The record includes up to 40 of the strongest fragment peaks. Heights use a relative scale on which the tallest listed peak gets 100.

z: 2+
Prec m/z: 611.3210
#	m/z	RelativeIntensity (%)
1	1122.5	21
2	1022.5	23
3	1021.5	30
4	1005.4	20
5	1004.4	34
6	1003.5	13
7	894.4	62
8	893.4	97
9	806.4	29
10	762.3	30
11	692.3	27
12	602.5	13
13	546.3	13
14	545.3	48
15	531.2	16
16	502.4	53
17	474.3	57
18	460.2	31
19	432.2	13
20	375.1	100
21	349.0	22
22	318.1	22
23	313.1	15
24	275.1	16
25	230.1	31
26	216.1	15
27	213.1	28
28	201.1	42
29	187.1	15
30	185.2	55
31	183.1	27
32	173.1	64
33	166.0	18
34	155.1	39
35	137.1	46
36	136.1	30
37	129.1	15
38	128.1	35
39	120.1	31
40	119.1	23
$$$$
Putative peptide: VTQSNFAVGYK[Label:13C(6)15N(2)]
P(correct): 0.99
Elemental formula: C49[13C]6H84N12[15N]2O17
Precursor mass error: -0.5 ppm
Bonds covered: 10 of 10
Organism: Homo sapiens
Order not shown by the fragments: none
Labelled peaks: y(3)+ 375.1, y(8)+ 893.4, a(2)+ 173.1, y(8)+ M+1 894.4, y(4)+ 474.3, y(5)+ 545.3, y(1)-H2O+ 137.1, b(2)+ 201.1, y(1)+ 155.1, imm F 120.1, y(9)+ 1021.5, imm Y 136.1, y(7)+ 806.4, y(6)+ 692.3, b(2)-H2O+ 183.1, y(9)+ M+1 1022.5, y(2)+ 318.1, y(10)+ 1122.5, y(9)-H2O+ 1003.5, y(5)+ M+1 546.3, p-H2O++ 602.5

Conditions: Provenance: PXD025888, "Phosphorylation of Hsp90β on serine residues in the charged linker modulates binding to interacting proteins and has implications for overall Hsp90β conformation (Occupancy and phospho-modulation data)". Taxonomy: Homo sapiens. The data come from Orbitrap Fusion. Fragment masses are of low resolution, good to about 0.5 m/z.